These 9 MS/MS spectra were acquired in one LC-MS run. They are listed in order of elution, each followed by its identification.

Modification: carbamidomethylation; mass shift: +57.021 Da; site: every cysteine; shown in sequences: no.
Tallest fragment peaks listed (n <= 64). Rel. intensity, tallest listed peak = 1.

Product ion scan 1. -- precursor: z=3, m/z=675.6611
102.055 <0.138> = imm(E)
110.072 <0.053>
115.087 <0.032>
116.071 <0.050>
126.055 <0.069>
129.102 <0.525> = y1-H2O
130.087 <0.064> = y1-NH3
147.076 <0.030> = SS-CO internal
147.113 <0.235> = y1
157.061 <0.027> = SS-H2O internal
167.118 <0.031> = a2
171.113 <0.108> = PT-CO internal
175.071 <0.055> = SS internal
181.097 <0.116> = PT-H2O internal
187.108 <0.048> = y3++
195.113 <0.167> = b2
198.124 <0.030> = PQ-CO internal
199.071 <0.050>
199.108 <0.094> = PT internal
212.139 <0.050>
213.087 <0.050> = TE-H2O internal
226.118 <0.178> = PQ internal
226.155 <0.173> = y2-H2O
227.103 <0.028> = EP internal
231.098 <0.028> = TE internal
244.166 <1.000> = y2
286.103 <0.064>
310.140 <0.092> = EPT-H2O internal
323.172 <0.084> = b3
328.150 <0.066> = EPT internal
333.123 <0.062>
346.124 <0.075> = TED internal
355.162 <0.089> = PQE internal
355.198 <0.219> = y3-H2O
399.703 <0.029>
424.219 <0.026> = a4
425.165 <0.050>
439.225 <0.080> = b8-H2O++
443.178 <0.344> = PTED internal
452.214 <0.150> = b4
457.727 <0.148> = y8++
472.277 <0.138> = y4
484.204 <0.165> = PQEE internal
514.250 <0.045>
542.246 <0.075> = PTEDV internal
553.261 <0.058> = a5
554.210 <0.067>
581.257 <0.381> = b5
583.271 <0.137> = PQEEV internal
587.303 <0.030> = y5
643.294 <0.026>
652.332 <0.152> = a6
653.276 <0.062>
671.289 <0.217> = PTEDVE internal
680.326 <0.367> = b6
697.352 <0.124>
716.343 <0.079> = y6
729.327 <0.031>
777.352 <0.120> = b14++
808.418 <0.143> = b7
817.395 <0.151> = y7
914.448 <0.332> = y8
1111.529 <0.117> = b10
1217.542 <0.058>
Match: PPQEEVKSSEPTEDVEPK (confidence 99%)
Mass error: +1.4 ppm
Cleavages seen: 14 of 17
Protein's organism: Homo sapiens

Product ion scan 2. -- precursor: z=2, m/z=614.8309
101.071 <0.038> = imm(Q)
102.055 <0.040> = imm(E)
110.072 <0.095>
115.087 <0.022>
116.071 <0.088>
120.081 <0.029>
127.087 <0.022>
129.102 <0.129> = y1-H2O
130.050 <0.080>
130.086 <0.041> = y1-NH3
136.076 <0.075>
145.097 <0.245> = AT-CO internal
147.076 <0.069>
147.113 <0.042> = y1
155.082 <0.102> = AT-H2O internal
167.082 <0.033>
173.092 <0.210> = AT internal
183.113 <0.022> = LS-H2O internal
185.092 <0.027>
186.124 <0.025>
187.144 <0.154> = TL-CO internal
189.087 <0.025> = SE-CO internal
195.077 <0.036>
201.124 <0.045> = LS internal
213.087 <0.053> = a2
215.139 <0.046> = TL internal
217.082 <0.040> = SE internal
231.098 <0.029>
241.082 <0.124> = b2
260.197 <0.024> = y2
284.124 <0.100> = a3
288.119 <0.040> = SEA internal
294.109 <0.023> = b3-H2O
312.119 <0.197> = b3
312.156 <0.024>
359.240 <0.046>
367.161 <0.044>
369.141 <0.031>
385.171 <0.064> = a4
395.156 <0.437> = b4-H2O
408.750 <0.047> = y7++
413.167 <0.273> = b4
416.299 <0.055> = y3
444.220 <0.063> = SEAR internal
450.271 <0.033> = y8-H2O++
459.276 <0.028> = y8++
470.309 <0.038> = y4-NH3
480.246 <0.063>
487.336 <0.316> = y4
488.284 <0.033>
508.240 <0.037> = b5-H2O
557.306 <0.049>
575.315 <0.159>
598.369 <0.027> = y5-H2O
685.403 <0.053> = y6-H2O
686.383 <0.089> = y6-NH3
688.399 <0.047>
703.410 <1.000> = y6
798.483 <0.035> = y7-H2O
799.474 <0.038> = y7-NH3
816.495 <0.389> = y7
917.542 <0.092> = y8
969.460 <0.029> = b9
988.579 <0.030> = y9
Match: (pyro)-QEATLSEARLK (confidence 99%)
Mass error: +1.1 ppm
Cleavages seen: 8 of 10
Protein's organism: Homo sapiens

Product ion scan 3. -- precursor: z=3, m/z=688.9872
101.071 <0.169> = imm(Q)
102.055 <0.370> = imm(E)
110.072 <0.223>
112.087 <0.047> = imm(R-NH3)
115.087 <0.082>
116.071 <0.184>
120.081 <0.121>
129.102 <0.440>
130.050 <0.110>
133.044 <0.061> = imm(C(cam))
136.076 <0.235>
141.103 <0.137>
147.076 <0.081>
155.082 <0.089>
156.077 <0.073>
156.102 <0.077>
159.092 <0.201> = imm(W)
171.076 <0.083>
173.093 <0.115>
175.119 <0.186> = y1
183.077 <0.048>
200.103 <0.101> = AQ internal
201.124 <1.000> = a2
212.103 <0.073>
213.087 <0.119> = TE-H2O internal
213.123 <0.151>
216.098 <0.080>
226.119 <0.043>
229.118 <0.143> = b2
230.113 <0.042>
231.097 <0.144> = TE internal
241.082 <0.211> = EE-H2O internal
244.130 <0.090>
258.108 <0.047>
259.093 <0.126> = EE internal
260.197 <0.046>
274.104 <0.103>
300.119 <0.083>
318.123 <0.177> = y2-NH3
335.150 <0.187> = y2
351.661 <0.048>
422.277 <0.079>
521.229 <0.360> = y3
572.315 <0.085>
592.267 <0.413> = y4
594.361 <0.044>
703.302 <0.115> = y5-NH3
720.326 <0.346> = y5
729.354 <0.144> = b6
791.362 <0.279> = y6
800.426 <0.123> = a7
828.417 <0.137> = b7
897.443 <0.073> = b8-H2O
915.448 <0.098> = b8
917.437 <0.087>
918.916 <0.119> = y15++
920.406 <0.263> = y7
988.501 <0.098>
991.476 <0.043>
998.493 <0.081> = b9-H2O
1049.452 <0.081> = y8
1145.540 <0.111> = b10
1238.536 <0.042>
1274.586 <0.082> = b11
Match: DISERQVSTEEAQAWCR (confidence 99%)
Mass error: +3.2 ppm
Cleavages seen: 12 of 16
Protein's organism: Homo sapiens

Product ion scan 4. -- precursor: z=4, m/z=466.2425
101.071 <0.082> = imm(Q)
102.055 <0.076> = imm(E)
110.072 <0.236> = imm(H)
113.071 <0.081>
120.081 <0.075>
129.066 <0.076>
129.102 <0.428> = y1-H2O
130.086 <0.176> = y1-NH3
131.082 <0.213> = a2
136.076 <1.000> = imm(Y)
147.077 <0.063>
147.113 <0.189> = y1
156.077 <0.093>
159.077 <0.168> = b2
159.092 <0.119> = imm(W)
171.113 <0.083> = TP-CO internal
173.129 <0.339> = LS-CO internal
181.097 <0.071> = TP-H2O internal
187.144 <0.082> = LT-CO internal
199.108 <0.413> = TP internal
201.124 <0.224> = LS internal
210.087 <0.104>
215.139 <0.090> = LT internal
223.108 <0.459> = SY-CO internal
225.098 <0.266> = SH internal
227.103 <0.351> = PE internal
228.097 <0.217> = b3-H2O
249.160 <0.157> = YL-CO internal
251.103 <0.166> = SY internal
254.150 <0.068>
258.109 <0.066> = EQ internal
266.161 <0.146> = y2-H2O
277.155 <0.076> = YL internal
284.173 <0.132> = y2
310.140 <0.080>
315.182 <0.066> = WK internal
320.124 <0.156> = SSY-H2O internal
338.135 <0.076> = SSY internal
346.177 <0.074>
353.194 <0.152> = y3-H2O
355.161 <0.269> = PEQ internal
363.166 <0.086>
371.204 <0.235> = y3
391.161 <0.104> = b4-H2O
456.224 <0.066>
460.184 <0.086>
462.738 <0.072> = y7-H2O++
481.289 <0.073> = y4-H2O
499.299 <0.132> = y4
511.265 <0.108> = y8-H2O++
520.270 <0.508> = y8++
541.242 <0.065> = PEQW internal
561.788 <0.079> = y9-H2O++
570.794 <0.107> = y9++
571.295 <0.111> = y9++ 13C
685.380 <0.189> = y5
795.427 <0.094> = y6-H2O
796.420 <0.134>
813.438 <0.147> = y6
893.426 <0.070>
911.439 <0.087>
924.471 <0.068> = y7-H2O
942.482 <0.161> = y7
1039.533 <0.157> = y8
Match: ASSYLSLTPEQWKSHK (confidence 99%)
Mass error: +2.1 ppm
Cleavages seen: 10 of 15
Protein's organism: Homo sapiens

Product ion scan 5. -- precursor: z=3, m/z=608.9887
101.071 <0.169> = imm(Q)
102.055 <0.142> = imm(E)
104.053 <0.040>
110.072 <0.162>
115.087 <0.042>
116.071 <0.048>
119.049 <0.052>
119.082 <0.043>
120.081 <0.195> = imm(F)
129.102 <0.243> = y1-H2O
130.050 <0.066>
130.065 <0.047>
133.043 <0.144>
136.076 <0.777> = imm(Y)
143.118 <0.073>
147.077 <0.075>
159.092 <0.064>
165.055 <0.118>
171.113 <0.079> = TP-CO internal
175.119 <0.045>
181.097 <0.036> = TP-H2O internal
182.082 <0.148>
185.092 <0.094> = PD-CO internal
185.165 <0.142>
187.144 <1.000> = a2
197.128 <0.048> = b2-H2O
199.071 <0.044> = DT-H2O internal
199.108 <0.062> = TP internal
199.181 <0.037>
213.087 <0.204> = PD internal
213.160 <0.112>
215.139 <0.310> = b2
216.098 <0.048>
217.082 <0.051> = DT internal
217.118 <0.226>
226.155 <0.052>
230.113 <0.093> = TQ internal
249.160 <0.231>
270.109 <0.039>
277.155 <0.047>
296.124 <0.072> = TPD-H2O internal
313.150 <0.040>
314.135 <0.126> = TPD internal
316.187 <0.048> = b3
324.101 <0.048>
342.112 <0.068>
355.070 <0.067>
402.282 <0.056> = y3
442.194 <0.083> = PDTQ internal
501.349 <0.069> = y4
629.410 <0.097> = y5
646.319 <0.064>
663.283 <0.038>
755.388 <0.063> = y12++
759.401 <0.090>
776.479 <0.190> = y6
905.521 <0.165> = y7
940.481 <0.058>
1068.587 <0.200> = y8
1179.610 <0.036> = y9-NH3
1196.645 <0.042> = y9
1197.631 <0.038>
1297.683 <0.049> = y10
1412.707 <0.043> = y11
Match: TLTPDTQYEFQVRVK (confidence 99%)
Mass error: +1.4 ppm
Cleavages seen: 11 of 14
Protein's organism: Homo sapiens

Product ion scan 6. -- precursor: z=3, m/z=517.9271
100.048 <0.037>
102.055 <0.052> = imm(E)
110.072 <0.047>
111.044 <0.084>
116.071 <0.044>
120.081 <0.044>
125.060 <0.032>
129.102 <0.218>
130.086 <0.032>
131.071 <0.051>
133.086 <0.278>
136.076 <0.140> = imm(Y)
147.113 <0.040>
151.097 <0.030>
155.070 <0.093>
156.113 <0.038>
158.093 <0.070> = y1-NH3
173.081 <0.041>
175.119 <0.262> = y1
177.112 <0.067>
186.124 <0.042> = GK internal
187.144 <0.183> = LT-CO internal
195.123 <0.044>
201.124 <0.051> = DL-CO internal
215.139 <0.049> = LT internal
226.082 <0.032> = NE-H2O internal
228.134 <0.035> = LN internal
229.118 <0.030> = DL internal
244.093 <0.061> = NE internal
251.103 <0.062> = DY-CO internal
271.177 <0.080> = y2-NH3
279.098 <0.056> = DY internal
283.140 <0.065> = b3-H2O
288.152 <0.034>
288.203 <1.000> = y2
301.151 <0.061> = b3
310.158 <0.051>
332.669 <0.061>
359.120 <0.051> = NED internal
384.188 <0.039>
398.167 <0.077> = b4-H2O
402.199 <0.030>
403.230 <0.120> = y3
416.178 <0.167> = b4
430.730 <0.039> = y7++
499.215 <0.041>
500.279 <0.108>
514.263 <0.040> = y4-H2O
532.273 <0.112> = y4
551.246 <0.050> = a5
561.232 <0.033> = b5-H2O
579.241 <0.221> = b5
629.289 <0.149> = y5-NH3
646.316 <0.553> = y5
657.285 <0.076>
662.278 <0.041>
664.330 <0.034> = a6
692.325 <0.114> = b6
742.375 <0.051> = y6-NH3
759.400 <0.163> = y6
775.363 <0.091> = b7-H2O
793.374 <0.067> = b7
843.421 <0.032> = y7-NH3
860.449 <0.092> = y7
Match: DGKDYLTLNEDLR (confidence 99%)
Mass error: +1.2 ppm
Cleavages seen: 10 of 12
Protein's organism: Homo sapiens

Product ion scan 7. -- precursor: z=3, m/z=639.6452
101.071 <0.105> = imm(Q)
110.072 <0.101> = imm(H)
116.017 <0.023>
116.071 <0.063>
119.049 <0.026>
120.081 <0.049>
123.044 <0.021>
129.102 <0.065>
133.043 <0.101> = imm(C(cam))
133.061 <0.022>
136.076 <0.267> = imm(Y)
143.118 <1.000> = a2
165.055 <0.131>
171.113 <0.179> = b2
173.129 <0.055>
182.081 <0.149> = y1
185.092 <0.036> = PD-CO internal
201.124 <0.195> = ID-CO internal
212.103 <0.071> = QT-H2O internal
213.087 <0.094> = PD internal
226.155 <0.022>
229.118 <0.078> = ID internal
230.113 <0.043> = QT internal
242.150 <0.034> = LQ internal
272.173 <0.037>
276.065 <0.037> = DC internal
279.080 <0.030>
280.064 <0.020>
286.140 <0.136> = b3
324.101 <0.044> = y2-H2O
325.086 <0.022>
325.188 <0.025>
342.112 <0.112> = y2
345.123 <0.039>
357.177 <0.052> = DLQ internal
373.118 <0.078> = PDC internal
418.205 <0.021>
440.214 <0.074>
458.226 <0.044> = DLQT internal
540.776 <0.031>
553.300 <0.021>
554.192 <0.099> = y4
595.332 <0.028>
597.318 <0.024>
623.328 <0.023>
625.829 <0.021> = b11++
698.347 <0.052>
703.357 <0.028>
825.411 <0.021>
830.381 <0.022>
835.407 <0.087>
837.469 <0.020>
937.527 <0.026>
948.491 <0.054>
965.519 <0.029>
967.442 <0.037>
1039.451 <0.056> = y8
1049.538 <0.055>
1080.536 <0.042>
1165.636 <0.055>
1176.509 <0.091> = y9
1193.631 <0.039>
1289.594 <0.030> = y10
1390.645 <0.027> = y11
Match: GIDLQTIHSRELPDCY (confidence 99%)
Mass error: +2.1 ppm
Cleavages seen: 10 of 15
Protein's organism: Homo sapiens

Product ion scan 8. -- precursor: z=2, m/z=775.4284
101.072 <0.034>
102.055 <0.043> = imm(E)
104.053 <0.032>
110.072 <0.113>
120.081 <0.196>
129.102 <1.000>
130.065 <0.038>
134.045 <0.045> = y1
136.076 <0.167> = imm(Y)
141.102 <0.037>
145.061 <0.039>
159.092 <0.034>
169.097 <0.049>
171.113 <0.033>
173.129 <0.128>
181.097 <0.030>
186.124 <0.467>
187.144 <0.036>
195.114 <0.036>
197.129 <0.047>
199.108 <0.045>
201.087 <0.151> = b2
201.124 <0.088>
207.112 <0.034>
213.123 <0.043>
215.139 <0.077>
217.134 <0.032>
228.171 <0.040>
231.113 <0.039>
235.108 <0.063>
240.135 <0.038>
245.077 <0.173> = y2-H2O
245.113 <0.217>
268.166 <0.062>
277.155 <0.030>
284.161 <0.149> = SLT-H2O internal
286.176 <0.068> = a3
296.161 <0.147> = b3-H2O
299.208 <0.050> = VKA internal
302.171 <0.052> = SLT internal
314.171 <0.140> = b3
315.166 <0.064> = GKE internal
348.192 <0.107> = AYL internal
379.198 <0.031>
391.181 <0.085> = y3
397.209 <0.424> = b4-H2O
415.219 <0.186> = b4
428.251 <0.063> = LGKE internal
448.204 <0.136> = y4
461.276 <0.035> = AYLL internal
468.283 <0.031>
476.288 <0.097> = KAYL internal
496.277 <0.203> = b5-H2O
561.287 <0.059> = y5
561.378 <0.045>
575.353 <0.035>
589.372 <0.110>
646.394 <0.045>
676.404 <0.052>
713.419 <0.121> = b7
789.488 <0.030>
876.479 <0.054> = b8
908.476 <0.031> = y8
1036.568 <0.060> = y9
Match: (ac)-ASLTVKAYLLGKED (confidence 99%)
Mass error: +1.5 ppm
Cleavages seen: 11 of 13
Protein's organism: Homo sapiens

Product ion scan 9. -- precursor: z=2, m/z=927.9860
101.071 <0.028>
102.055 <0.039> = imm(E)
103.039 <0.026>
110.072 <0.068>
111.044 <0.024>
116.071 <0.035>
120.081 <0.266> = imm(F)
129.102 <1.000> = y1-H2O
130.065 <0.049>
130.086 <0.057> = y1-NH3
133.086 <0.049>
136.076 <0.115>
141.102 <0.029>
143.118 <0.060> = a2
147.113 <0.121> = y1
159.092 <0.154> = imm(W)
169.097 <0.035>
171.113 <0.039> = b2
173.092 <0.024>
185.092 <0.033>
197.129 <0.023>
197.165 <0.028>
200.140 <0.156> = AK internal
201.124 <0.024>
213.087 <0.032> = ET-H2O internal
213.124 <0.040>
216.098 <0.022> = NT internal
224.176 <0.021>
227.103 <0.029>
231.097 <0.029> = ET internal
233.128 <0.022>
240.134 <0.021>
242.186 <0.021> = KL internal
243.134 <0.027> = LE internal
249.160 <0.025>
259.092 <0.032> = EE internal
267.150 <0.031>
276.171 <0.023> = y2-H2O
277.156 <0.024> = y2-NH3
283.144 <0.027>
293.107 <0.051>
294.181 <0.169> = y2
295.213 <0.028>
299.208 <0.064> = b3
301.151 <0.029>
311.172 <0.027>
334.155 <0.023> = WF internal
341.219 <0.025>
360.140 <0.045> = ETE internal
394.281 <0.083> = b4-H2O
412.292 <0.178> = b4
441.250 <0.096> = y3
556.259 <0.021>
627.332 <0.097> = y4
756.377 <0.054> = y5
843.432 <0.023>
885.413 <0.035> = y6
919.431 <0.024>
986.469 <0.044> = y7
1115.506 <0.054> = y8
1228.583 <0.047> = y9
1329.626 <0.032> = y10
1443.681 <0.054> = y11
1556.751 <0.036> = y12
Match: VAKLNTLETEEWFFK (confidence 99%)
Mass error: +0.6 ppm
Cleavages seen: 13 of 14
Protein's organism: Homo sapiens

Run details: The sample originates from Homo sapiens. Recorded for this sample: strain: EBV-transformed B-lymphoblastoid cell line; material: cells; medium: RPMI with 10% fetal calf serum; extract: HLA-DQ bound peptides, anti-DQ affinity purification and acid elution; method: nano-LC C18, Q Exactive data-dependent acquisition, positive mode. Fragmentation method: HCD.